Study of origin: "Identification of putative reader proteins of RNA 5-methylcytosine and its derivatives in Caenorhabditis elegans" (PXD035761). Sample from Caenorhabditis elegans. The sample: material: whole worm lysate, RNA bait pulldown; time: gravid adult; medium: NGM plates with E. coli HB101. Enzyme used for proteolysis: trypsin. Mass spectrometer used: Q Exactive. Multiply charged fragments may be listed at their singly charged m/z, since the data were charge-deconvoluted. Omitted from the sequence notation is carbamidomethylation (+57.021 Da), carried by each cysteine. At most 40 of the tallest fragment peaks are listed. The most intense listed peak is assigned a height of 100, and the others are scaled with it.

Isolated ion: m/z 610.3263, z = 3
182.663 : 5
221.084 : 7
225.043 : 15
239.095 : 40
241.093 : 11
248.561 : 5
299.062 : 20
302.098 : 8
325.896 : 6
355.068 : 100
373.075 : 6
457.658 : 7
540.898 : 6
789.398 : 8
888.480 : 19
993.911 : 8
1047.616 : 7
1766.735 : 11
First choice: DADVLINSIVSAQLNEK - 60%
Ion assignments:
- 789.398: y7
- 888.480: y8
- 302.098: b3